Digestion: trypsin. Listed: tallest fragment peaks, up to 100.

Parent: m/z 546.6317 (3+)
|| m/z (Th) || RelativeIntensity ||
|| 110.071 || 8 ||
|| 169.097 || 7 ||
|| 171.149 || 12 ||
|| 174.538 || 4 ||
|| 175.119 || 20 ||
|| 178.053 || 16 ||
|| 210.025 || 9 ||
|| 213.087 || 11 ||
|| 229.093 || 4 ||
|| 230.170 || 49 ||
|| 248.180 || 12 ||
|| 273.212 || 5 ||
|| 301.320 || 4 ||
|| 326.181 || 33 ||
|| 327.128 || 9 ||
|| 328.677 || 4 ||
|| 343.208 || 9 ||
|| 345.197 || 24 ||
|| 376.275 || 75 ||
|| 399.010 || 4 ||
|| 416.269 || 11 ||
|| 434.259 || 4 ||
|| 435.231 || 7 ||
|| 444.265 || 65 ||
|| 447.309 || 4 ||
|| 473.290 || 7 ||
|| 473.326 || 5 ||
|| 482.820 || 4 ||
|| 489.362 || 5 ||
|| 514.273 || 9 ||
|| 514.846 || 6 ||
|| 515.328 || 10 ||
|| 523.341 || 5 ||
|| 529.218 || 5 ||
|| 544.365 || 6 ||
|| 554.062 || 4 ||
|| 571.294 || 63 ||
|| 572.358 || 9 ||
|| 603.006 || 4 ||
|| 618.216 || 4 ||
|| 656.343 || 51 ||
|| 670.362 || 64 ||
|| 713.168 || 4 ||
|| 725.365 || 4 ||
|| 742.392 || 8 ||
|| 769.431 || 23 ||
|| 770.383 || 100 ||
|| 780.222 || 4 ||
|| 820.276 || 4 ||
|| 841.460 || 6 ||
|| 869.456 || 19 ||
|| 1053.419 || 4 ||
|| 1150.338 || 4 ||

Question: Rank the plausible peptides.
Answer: [+229.1629]-DVPDNVVVGGNPAR
Reliability: almost certain, 99%

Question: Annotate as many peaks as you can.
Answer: y1 (175.12) | y3 (343.21) | y5 (514.27) | y6 (571.29) | y7 (670.36) | y8 (769.43) | b1 (345.20) | b2 (444.27) | b4 (656.34) | b5 (770.38) | b6 (869.46) | y3-NH3 (326.18) | a2 (416.27) | a5 (742.39) | a6 (841.46) | int. PA (169.10) | int. PD (213.09) | int. GGN (229.09) | int. PDN (327.13) | tag ion (230.17)